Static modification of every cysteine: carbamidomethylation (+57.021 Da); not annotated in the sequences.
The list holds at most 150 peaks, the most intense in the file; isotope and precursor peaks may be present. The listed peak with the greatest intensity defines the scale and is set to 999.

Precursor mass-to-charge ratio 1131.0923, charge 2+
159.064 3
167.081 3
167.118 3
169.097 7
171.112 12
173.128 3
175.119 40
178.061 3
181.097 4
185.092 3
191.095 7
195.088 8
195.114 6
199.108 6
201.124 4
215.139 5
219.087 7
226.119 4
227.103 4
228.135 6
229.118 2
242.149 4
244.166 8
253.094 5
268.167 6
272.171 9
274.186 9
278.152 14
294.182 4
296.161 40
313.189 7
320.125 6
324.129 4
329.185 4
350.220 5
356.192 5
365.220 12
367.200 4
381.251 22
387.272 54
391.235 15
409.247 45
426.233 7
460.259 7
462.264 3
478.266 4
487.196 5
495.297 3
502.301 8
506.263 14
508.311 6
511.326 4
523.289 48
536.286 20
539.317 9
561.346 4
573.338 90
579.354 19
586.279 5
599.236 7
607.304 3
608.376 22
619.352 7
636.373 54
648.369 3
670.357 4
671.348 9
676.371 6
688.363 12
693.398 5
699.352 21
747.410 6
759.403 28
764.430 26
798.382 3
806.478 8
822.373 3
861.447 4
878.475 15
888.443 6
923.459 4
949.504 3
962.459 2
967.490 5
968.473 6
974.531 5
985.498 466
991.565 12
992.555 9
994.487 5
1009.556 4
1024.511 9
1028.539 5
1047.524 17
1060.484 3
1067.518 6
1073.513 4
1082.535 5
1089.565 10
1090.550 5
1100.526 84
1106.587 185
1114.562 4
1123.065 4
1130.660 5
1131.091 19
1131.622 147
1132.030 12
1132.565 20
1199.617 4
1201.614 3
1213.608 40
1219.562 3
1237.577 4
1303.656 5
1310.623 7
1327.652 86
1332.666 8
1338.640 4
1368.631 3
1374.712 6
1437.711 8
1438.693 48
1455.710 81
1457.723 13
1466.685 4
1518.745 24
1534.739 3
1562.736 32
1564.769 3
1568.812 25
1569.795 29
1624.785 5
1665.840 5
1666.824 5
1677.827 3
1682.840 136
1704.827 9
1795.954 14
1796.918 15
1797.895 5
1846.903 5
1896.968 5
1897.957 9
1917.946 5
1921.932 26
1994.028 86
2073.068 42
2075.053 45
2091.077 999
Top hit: VAPPTINIQNLDPEADADIVR
Estimated probability: 0.99
Chemical formula: C98H161N27O34
Theoretical neutral mass: 2260.1699 Da
Intensity explained: 71%
Backbone bonds with an ion: 18 of 20
From protein: 3-oxoacyl-[acyl-carrier-protein] synthase 2 (fabF5, A0ABY3Z8A9)
Position in protein: 368-388
Species: Streptomyces rimosus
Measured neutral mass: 2260.170 Da
Order taken from the database: V1-A2, T5-I6
Fragment ions:
- 167.118: int(PP-CO)
- 169.097: int(AP)
- 171.112: b2
- 175.119: y1
- 181.097: int(PT-H2O)
- 195.114: int(PP)
- 199.108: int(PT)
- 201.124: int(LD-CO)
- 215.139: int(TI)
- 227.103: int(PE)
- 228.135: int(IN)
- 229.118: int(LD)
- 242.149: int(IQ)
- 268.167: b3
- 274.186: y2
- 278.152: int(PPT-H2O)
- 296.161: int(PPT)
- 329.185: int(TIN)
- 356.192: int(NIQ)
- 365.220: b4
- 367.200: int(APPT)
- 387.272: y3
- 409.247: int(PPTI)
- 426.233: int(PTIN)
- 502.301: y4
- 523.289: int(PPTIN)
- 539.317: int(PTINI)
- 561.346: b6-H2O
- 573.338: y5
- 579.354: b6
- 599.236: int(PEADAD)
- 607.304: y11 2+
- 636.373: int(PPTINI)
- 670.357: y6-H2O
- 676.371: b7-NH3
- 688.363: y6
- 693.398: b7
- 759.403: y7
- 806.478: b8
- 888.443: y8
- 967.490: y9-H2O
- 968.473: y9-NH3
- 985.498: y9
- 1100.526: y10
- 1131.091: precursor 2+
- 1213.608: y11
- 1310.623: y12-NH3
- 1327.652: y12
- 1437.711: y13-H2O
- 1438.693: y13-NH3
- 1455.710: y13
- 1682.840: y15
- 1896.968: y17
- 1897.957: y17 M+1
- 1994.028: y18
- 2073.068: y19-H2O
- 2091.077: y19

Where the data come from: Sample origin: Streptomyces rimosus subsp. rimosus. The sample: material: cells. Cleavage enzyme: trypsin. The instrument used was Q Exactive HF. The peak lists were processed by MaxQuant, which moves fragments of known charge to their 1+ m/z.